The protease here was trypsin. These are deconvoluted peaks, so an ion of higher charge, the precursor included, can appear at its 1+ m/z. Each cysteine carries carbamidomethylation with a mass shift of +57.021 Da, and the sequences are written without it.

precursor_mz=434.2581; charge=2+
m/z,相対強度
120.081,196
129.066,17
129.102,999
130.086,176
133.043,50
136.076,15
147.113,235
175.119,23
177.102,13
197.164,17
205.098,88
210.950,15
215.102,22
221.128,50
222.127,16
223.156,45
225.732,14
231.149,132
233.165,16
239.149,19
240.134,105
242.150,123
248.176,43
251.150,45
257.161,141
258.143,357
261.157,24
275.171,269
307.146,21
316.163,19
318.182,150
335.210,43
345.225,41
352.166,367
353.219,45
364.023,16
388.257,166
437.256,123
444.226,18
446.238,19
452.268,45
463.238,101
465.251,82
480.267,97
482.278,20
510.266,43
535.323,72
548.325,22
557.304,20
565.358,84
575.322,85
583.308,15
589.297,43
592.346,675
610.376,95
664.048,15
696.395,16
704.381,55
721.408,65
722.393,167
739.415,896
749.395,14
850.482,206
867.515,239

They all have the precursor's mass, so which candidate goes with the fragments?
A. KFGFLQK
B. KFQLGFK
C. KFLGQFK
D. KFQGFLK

It's A: KFGFLQK.

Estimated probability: 99%
Fragment matches:
147.113  y(1)
275.171  y(2)
388.257  y(3)
535.323  y(4)
592.346  y(5)
739.415  y(6)
480.267  b(4)
721.408  b(6)
129.102  y(1)-18
130.086  y(1)-17
257.161  y(2)-18
258.143  y(2)-17
575.322  y(5)-17
722.393  y(6)-17
316.163  b(3)-17
463.238  b(4)-17
704.381  b(6)-17
248.176  a(2)
452.268  a(4)
867.515  prec
177.102  internal FG-28
205.098  internal FG
242.150  internal LQ
318.182  internal GFL
352.166  internal FGF
446.238  internal GFLQ
465.251  internal FGFL
120.081  imm. F